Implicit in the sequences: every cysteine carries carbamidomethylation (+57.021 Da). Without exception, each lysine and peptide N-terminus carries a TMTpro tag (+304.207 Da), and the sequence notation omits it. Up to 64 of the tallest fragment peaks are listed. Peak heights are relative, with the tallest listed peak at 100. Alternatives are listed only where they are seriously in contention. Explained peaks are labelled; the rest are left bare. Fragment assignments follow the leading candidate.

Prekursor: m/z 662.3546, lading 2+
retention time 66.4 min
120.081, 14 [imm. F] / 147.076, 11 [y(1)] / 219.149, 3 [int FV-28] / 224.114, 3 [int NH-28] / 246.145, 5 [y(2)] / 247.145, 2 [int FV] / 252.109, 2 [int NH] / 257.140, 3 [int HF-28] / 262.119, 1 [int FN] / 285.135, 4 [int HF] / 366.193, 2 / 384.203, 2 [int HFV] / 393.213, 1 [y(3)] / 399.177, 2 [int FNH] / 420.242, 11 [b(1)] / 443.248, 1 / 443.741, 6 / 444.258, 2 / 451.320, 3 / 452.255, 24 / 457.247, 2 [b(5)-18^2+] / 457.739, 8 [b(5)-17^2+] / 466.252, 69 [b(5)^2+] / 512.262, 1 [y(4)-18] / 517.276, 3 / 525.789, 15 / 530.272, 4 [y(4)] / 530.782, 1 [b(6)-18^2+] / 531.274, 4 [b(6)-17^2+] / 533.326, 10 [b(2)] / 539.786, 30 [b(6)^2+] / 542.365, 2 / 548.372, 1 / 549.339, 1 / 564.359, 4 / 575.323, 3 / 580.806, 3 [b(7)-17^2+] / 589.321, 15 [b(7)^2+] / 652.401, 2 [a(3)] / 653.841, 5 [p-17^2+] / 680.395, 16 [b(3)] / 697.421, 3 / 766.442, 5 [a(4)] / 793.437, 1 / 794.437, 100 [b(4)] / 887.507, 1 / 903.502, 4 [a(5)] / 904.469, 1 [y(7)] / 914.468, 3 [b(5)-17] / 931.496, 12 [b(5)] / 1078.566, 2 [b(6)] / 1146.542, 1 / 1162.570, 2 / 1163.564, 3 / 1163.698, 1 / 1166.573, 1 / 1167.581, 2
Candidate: DIFNHFVQ (confidence 0.99)
Mods: only the fixed ones; Chemical formula: C56[13C]7H91N13[15N]2O16; Calculated monoisotopic mass: 1322.6944 Da; Error: +0.2 ppm; Backbone bonds with an ion: 7 of 7; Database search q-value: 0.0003; Neutral mass: 1322.695 Da; Cleavage: one end was not made by the enzyme

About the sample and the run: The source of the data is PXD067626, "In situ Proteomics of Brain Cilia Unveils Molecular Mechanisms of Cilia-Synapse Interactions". The sample comes from Mus musculus. Experimental condition: extract: streptavidin-enriched biotinylated proteins; fraction: fraction 7. Digest: trypsin. Method used for fragmentation: HCD.